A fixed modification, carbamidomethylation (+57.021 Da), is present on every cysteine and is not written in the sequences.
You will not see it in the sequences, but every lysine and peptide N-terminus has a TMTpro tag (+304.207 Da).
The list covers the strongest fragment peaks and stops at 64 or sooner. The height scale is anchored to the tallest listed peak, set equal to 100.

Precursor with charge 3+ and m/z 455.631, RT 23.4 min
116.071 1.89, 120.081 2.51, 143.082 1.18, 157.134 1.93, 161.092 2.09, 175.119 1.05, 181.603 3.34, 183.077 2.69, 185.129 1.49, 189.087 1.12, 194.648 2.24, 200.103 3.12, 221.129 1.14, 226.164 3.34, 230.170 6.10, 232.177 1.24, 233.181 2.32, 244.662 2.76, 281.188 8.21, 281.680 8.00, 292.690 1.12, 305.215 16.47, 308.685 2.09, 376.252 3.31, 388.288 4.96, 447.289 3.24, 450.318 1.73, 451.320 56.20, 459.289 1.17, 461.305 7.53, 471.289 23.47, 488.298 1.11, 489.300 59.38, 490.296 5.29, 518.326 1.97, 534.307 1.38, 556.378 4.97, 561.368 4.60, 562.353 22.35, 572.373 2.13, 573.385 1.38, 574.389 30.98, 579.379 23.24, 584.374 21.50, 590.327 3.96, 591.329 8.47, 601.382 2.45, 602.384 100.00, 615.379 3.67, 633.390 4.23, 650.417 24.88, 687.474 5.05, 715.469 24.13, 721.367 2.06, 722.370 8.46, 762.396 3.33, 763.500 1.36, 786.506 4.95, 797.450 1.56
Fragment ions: int. LA-CO at 157.134, int. LA at 185.129, int. AQ at 200.103, y1 2+ at 226.164, y2-NH3 2+ at 281.680, tag ion at 305.215, y1 at 451.320, a2 at 461.305, b2-H2O at 471.289, b2 at 489.300, y2-H2O at 561.368, y2-NH3 at 562.353, a3 at 574.389, y2 at 579.379, b3-H2O at 584.374, b3 at 602.384, y3-NH3 at 633.390, y3 at 650.417, a4 at 687.474, b4 at 715.469, y4 at 763.500, b5 at 786.506
Assignment: PSLLAQK, 0.98
Mods: only the fixed ones
Share of listed intensity explained: 80%
Cleavages seen: 5 of 6
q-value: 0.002
Taxon: Mus musculus
Measured neutral mass: 1363.871 Da
Order not shown by the fragments: P1-S2

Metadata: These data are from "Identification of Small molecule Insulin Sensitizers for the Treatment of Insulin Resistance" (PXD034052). Origin (species): Mus musculus. Sample details: multiplex: pooled TMTpro-16plex channels of mixed experimental conditions. Cleavage enzyme: trypsin. Fragmentation: HCD; instrument: Orbitrap Eclipse.